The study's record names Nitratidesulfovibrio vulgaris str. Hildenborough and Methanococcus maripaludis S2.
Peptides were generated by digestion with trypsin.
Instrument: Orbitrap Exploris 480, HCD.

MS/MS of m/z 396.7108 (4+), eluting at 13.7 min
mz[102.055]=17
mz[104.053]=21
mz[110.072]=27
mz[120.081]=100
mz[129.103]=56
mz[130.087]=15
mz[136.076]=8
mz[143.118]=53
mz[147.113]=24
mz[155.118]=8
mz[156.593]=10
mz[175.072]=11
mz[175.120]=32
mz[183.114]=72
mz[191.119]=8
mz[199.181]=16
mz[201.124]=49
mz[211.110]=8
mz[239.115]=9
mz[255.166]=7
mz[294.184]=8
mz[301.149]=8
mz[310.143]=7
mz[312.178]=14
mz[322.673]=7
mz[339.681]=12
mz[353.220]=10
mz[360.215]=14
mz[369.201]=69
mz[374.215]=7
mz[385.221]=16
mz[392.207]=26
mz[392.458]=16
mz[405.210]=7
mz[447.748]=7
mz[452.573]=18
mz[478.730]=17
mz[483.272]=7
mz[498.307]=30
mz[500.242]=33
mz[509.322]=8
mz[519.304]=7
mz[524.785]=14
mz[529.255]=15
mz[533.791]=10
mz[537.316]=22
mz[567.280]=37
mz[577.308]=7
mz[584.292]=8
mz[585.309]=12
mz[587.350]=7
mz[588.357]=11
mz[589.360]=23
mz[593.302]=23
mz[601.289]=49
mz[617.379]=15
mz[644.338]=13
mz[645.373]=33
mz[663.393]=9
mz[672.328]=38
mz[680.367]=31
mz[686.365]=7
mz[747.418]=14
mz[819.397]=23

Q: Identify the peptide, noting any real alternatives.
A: EVGIKTHFATMGHR
Probability correct: 99%
Not ruled out: none

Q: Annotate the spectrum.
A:
mz,ion
102.055,a1
104.053,imm M
110.072,imm H
120.081,imm F
156.593,y2^2
175.120,y1
201.124,a2
211.110,b2-H2O
239.115,int TH
301.149,y5^2
312.178,y2
339.681,y12^4
369.201,y3
374.215,b7-H2O^2
392.207,p-H2O^4
392.458,p-H2O^4 13C
447.748,b8-H2O^2
452.573,y12^3
478.730,y8^2
500.242,y4
529.255,y9^2
533.791,b10-H2O^2
593.302,y10^2
601.289,y5
672.328,y6
747.418,b7-H2O
819.397,y7